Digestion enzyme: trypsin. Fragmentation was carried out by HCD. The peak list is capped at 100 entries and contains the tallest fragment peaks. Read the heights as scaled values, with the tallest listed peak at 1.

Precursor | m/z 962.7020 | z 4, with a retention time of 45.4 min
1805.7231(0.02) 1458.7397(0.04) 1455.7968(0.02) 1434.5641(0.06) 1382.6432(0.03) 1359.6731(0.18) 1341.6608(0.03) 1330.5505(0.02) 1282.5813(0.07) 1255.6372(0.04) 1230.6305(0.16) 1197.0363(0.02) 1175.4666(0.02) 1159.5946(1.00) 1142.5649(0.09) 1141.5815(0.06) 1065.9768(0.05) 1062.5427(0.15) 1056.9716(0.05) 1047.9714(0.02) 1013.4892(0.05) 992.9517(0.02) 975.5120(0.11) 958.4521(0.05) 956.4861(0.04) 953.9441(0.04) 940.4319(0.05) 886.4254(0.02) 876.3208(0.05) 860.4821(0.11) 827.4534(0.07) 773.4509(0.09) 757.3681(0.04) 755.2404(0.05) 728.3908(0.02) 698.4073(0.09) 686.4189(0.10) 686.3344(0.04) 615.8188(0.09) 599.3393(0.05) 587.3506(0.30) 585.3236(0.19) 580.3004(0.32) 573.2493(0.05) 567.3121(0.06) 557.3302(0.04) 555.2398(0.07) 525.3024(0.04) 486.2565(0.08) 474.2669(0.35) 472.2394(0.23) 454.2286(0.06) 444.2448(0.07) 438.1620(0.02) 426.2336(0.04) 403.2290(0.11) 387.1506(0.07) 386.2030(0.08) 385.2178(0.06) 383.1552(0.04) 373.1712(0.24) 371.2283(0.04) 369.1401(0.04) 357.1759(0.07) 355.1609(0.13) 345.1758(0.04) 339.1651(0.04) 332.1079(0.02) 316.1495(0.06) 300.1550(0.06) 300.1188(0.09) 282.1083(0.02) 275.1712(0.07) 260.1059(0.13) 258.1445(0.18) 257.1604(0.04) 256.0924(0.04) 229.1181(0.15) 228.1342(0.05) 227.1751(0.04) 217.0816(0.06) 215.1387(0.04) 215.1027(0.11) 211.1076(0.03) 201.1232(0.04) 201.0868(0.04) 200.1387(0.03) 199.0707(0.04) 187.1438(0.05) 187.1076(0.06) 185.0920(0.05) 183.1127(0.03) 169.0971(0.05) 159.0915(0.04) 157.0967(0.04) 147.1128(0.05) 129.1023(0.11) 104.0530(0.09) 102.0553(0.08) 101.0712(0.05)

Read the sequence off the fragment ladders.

The precursor m/z of 962.7020 at charge 4+ translates to a neutral mass of 3846.779 Da.

With water plus a proton (19.018) as the starting point, the y ladder from the C-terminus reads:
y1 147.1128: +128.0950 = K
y2 275.1712: +128.0584 = Q
y3 403.2290: +128.0578 = Q
y4 474.2669: +71.0379 = A
y5 587.3506: +113.0837 = L/I
y6 686.4189: +99.0683 = V
y7 773.4509: +87.0320 = S
y8 860.4821: +87.0312 = S
y9 975.5120: +115.0299 = D
y10 1062.5427: +87.0307 = S
y11 1159.5946: +97.0519 = P
y12 1230.6305: +71.0359 = A
y13 1359.6731: +129.0426 = E
y14 1458.7397: +99.0666 = V
What remains between the final y ion and the whole peptide (MH+)? 2389.05 = a gap of unknown composition

b series, reading in from the N-terminus, initial value a proton (1.007):
b2 215.1027: +214.0954 = a gap, perhaps D + V
b3 316.1495: +101.0468 = T
b4 373.1712: +57.0217 = G
b5 472.2394: +99.0682 = V
b6 585.3236: +113.0842 = L/I
b7 698.4073: +113.0837 = L/I
b8 827.4534: +129.0461 = E
b9 956.4861: +129.0327 = E
b(n) 1142.5649: +186.0788 = a gap, perhaps W, or A + D, or E + G
b(n) 1255.6372: +113.0723 = L/I

Given the precursor mass, the b ion at 1255.6372 and the y ion at 1458.7397 break bonds that are 1134.42 apart: a gap of unknown composition

Result: <gap 214.0954>TGVLLEE<gap 186.0788>L<gap 1134.42>VEAPSDSSVLAQQK, incomplete where a mass is shown. Read L as L or I.

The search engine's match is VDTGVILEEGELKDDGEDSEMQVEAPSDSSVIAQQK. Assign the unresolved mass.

214.0954 = VD (calculated 214.095)
186.0788 = GE (calculated 186.064)
1134.42 = KDDGEDSEMQ (calculated 1134.414)
Its calculated mass is 3846.784 Da, and the precursor gives 3846.779.

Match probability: 0.99
Annotated peaks: {"y1 +K": 147.1128, "y2 +Q": 275.1712, "y3 +Q": 403.2290, "y4 +A": 474.2669, "y5 +I": 587.3506, "y6 +V": 686.4189, "y7 +S": 773.4509, "y8 +S": 860.4821, "y9 +D": 975.5120, "y10 +S": 1062.5427, "y11 +P": 1159.5946, "y11++": 580.3004, "y12 +A": 1230.6305, "y12++": 615.8188, "y13 +E": 1359.6731, "y14 +V": 1458.7397, "b2 +VD": 215.1027, "b3 +T": 316.1495, "b4 +G": 373.1712, "b5 +V": 472.2394, "b6 +I": 585.3236, "b7 +L": 698.4073, "b8 +E": 827.4534, "b9 +E": 956.4861, "b11 +GE": 1142.5649, "b12 +L": 1255.6372, "b20++": 1065.9768, "y1-H2O": 129.1023, "y2-H2O": 257.1604, "y2-NH3": 258.1445, "y3-H2O": 385.2178, "y3-NH3": 386.2030, "y11-H2O": 1141.5815, "y13-H2O": 1341.6608, "b4-H2O": 355.1609, "b5-H2O": 454.2286, "b6-H2O": 567.3121, "b19-NH3++": 992.9517, "b20-H2O++": 1056.9716, "a2": 187.1076, "a4": 345.1758, "a5": 444.2448, "a6": 557.3302, "precursor-NH3++++": 958.4521, "GV internal": 157.0967, "AP internal": 169.0971, "PS internal": 185.0920, "DT-H2O internal": 199.0707, "QV-CO internal": 200.1387, "EA internal": 201.0868, "VE-CO internal": 201.1232, "VE-H2O internal": 211.1076, "DT internal": 217.0816, "IL internal": 227.1751, "QV internal": 228.1342, "VE internal": 229.1181, "MQ internal": 260.1059, "PSD-H2O internal": 282.1083, "PSD internal": 300.1188, "GEL internal": 300.1550, "EDS internal": 332.1079, "QVE-H2O internal": 339.1651, "QVE internal": 357.1759, "ELK internal": 371.2283, "PSDS internal": 387.1506, "ELKD internal": 486.2565, "PSDSSV internal": 573.2493, "imm Q": 101.0712, "imm E": 102.0553, "imm M": 104.0530}